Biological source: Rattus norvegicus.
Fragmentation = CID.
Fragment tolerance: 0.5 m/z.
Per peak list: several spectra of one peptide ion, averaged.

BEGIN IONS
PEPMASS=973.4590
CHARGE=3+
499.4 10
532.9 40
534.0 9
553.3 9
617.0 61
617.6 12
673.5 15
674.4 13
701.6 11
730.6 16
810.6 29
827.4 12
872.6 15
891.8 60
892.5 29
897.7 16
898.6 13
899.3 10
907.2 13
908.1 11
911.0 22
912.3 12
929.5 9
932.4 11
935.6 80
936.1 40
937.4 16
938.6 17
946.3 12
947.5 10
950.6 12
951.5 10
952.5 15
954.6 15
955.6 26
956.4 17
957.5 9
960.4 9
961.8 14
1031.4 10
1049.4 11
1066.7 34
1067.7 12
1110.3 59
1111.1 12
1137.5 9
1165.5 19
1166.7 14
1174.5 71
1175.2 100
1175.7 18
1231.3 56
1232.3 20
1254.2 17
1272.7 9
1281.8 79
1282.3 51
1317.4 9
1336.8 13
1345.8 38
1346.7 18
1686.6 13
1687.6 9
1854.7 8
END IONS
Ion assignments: y4 (499.4), y9(2+) (532.9), y11(2+) +PA (617.0), y12(2+) +L (673.5), y15(2+) +C[Carbamidomethyl]GG (810.6), y16(2+) +Y (891.8), y17(2+) +S (935.6), y19(2+) +YV (1066.7), y20(2+) +S (1110.3), y21(2+) +E (1174.5), y22(2+) +I (1231.3), y23(2+) +T (1281.8), y24(2+) +A (1317.4), y25(3+) +G (897.7), b10 (1049.4), b16 (1686.6), b18 +PA (1854.7), y23-H2O(2+) (1272.7), y25-H2O(2+) (1336.8), b6-H2O (553.3), b9-H2O (932.4), y6 or y13(2+) (701.6), y14(2+) or b13(2+) (730.6), y12 or y25(2+) (1345.8), b16+i (1687.6)
Possible identities:
1. DLGATIESYVSYC[Carbamidomethyl]GGLPAPEHSDNPLR	99%
Calculated monoisotopic mass: 2917.3552 Da